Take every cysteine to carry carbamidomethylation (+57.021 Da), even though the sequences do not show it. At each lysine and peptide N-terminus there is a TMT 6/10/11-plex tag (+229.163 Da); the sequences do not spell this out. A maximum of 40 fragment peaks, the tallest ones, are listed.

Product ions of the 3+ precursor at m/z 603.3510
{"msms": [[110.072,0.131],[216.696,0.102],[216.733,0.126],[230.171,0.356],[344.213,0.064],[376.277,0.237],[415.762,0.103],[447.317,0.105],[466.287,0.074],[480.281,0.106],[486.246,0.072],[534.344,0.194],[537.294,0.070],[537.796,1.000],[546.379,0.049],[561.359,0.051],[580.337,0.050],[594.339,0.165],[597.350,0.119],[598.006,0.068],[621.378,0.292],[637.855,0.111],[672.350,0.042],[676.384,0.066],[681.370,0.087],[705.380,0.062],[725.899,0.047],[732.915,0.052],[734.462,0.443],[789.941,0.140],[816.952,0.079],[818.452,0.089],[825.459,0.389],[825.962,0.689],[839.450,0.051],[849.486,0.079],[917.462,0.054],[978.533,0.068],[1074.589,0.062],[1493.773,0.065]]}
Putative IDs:
1. NKEEDLSSAK - 0.99
Modified residues: only the fixed ones; Molecular formula: C69[13C]12H137N16[15N]3O26; Error: +0.9 ppm; Bonds covered: 8 of 9; Observed mass: 1807.031 Da; Order taken from the database: K2-E3
Marked peaks:
376.277,y1
447.317,y2
534.344,y3
621.378,y4
734.462,y5
849.486,y6
978.533,y7
732.915,y9++
344.213,b1
415.762,b3++
480.281,b4++
1074.589,b5
537.796,b5++
594.339,b6++
637.855,b7++
681.370,b8++
597.350,precursor-H2O+++
230.171,cleaved tag
Further peaks fit a co-eluting peptide: CLTTHEYDGQK (3+), giving y3 561.359, y4 676.384, b4 705.380, y5 839.450

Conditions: This one is from Rattus norvegicus. The sample: material: adenohypophysis; multiplexed conditions: negative control and GnRH (gonadorelin) treated. The proteins underwent trypsin digestion. MS2 spectra: HCD, acquired on Q Exactive HF.